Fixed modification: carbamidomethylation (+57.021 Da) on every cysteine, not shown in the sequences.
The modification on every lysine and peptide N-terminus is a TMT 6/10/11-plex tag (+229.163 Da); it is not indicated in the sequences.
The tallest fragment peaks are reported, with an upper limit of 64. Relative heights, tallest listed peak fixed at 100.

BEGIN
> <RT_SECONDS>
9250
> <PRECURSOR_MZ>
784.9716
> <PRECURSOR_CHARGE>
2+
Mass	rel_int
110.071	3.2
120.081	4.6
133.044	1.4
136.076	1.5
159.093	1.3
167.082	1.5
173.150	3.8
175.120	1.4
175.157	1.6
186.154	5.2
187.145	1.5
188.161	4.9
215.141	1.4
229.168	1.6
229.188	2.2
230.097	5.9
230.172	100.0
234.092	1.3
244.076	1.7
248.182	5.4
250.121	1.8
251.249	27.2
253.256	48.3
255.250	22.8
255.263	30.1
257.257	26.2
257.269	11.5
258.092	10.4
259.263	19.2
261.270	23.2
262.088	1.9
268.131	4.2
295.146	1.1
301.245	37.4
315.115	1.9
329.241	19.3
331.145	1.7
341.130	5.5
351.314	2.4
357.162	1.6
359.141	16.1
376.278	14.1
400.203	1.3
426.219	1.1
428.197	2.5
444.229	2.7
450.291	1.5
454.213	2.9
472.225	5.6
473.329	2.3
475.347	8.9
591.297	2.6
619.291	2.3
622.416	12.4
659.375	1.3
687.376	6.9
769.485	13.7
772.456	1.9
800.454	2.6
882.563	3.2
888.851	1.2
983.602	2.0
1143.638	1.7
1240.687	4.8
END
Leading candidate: VPCTIFFVK
Estimated probability: 99%
Other candidates: -
Modified residues: only the fixed ones
Elemental formula: C70[13C]8H123N13[15N]2O16S
Error: +5.4 ppm
Bonds covered: 8 of 8
Assignments:
ion	m/z
whole tag	230.172
a1	301.245
b1	329.241
int PCT	359.141
y1	376.278
y4	769.485
y3	622.416
y2	475.347
b4	687.376
int PCTI	472.225
int PCT-H2O	341.130
y8	1240.687
imm F	120.081
y5	882.563
b5	800.454
int PCTIF	619.291
y6	983.602
y7	1143.638
imm C(cam)	133.044
a4	659.375

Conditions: Organism: Mytilus galloprovincialis. The sample: material: oocytes; multiplexed conditions: seawater control, DMSO 1.5 M, ethylene glycol 1.5 M, each cryoprotectant with flash freezing or monitored slow freezing; fraction: 8. The protease used was trypsin. The mass spectrometer used for acquisition was LTQ Orbitrap Elite.